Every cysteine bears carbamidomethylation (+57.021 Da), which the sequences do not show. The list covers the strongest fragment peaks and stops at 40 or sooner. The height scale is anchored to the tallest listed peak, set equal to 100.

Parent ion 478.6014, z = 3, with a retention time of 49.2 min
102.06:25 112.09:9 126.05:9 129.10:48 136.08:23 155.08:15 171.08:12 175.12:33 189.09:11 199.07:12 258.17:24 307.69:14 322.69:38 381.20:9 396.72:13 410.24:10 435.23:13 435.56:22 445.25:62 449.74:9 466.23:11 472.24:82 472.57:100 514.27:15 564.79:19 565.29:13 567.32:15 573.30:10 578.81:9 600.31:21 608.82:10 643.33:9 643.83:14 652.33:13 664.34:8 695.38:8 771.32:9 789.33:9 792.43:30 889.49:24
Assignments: y4 567.32 | y5 +Q 695.38 | y6 +P 792.43 | y6²⁺ 396.72 | y7 +P 889.49 | y7²⁺ 445.25 | y1-H2O 129.10 | imm. R-NH3 112.09 | imm. Y 136.08
Top hit: YKGPVPPQYTRK, probability 90%
Modified residues: none; Molecular formula: C67H104N18O17; Mass error: -0.2 ppm; Matched intensity: 28%; Cleavages seen: 4 of 11; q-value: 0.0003; Protein: Uncharacterized protein (C3747_31g243, A0A2V2X2M0); Organism: Trypanosoma cruzi; Observed mass: 1432.782 Da

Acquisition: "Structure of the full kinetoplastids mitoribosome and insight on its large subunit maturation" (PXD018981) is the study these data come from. Organisms in this study: Leishmania tarentolae and Trypanosoma cruzi cruzi. Enzymatic digestion was performed using trypsin. Tandem mass spectra were obtained on Q Exactive.